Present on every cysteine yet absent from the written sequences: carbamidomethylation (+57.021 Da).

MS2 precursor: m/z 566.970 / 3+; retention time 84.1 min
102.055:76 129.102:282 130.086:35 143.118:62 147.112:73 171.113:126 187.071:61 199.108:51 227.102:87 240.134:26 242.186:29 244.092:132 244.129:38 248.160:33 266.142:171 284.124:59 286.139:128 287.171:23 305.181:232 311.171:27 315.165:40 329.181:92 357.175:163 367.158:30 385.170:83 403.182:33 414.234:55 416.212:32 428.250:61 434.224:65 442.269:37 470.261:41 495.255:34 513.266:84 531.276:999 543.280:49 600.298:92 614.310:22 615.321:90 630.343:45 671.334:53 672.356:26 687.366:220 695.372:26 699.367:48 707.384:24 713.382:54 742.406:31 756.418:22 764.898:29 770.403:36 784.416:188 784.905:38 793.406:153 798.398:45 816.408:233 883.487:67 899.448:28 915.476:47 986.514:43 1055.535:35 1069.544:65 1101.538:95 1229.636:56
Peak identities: 531.276 = y5, 129.102 = y1-H2O, 816.408 = y8, 305.181 = y3, 687.366 = y7, 784.416 = b8, 266.142 = y5++, 357.175 = b4, 793.406 = y16++, 244.092 = int GDA, 286.139 = b3, 171.113 = b2, 1101.538 = y11, 329.181 = a4, 615.321 = y12++, 227.102 = int PE, 513.266 = y5-H2O, 385.170 = int PEGT, 102.055 = E immonium, 147.112 = y1, 883.487 = b9, 434.224 = y4, 1069.544 = b11, 143.118 = a2, 187.071 = int DA, 428.250 = int DAIK, 284.124 = int PEG, 1229.636 = y12, 414.234 = int KDAV, 713.382 = b7, 199.108 = int PE-CO, 915.476 = y9, 798.398 = y8-H2O, 630.343 = y6, 986.514 = y10, 470.261 = b5, 315.165 = int KDA, 244.129 = int KD, 130.086 = y1-NH3, 248.160 = y2, 416.212 = y4-H2O, 764.898 = y15++, 242.186 = int IK, 695.372 = b7-H2O, 707.384 = y14++, 287.171 = y3-H2O, 756.418 = a8
Candidate peptides:
#1 IGDAIKDAVEGVPEGTK - 99%
Mods: none; Calculated monoisotopic mass: 1697.8836 Da; Observed mass: 1697.888 Da; Residues whose order the peaks leave open: none

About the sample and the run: Origin (species): Chlorella vulgaris. Recorded for this sample: material: whole cells; treatment: spark discharge; extract: pellet; time: directly processed. Proteins were proteolysed with trypsin. The fragmentation method was HCD, and the measurements were made on Q Exactive.